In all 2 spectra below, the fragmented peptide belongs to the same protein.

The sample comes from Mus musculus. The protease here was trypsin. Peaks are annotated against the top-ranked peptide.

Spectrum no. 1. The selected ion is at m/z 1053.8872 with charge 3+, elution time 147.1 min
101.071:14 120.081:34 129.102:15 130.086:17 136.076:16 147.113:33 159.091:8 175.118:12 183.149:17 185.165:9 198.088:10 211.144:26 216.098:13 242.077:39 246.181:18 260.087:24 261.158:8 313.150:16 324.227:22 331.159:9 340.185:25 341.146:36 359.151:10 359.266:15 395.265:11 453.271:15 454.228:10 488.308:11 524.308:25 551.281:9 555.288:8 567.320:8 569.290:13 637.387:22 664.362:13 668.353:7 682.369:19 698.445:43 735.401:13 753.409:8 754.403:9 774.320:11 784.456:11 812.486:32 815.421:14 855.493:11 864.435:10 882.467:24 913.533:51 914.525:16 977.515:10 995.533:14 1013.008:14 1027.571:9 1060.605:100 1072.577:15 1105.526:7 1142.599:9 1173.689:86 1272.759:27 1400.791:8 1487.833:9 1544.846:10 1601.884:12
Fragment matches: y1 = 147.113; y2 = 246.181; y3 = 359.266; y4 = 488.308; y6 = 698.445; y7 = 812.486; y8 = 913.533; y9 = 1060.605; y10 = 1173.689; y11 = 1272.759; y12 = 1400.791; y13 = 1487.833; y14 = 1544.846; y15 = 1601.884; b3 = 260.087; b4 = 359.151; b6 = 569.290; b7 = 682.369; b8 = 753.409; b9 = 882.467; b10 = 995.533; b11 = 1142.599; y1-H2O = 129.102; y1-NH3 = 130.086; b3-H2O = 242.077; b4-H2O = 341.146; b6-H2O = 551.281; b7-H2O = 664.362; b8-H2O = 735.401; b9-H2O = 864.435; b10-H2O = 977.515; a4 = 331.159; internal PL-CO = 183.149; internal SQ-H2O = 198.088; internal PL = 211.144; internal SQ = 216.098; internal IF = 261.158; internal TNP = 313.150; internal PLL = 324.227; internal PLE = 340.185; internal PLLA = 395.265; internal PLEI = 453.271; internal NPLE = 454.228; internal PLLAE = 524.308; internal PLLAEI = 637.387; immonium Q = 101.071; immonium F = 120.081
Interpretation: DGSVPLLAEIFAGGC(+57.02)AGGSQVIFTNPLEIVK
Confidence: very high, 99%

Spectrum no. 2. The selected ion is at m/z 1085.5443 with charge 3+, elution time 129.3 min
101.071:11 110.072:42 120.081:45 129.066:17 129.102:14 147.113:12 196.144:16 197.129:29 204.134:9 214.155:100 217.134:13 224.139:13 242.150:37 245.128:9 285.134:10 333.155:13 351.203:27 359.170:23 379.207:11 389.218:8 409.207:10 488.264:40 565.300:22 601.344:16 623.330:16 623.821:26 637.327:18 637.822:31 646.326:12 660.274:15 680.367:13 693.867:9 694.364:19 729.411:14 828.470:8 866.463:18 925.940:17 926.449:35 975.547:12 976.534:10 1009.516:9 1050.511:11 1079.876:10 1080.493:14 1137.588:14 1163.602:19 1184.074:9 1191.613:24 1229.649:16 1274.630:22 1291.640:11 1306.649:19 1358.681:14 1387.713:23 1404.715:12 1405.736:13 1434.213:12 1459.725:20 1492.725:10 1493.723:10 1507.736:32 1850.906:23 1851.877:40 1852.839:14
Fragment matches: y1 = 147.113; y2 = 204.134; y3 = 351.203; y4 = 488.264; y5 = 601.344; y6 = 729.411; y7 = 828.470; y8 = 975.547; y10 = 1191.613; y11 = 1306.649; y12 = 1492.725; y15 = 1850.906; y15 2+ = 925.940; b2 = 242.150; b3 = 389.218; b11 = 1291.640; b11 2+ = 646.326; b12 = 1404.715; y1-H2O = 129.102; b2-H2O = 224.139; b9-NH3 = 1009.516; b10-NH3 = 1137.588; b11-NH3 = 1274.630; b11-H2O 2+ = 637.327; b11-NH3 2+ = 637.822; b12-NH3 = 1387.713; b12-H2O 2+ = 693.867; b12-NH3 2+ = 694.364; a1 = 101.071; a2 = 214.155; parent-NH3 3+ = 1079.876; internal PF-CO = 217.134; internal PF = 245.128; internal HF = 285.134; internal FGQ = 333.155; internal PFN = 359.170; internal IHQ = 379.207; internal PFNWD = 660.274; immonium H = 110.072; immonium F = 120.081; y15 2+ isotope = 926.449; y12 isotope = 1493.723
Interpretation: QIFGQTTIHQHIPFNWDSEFVQLHFGK
Confidence: very high, 99%
Further peaks fit a co-eluting peptide: FADDTYTESYISTIGVDFK [z=2] - y3 = 409.207; y5 = 565.300; y8 = 866.463; y11 = 1229.649; y12 = 1358.681; y13 = 1459.725

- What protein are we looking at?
  Electrogenic aspartate/glutamate antiporter SLC25A13, mitochondrial (Slc25a13, Q9QXX4).

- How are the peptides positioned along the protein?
  QIFGQTTIHQHIPFNWDSEFVQLHFGK (114-140), DGSVPLLAEIFAGGCAGGSQVIFTNPLEIVK (424-454).

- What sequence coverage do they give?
  Of 676 residues, they cover 58 (9%).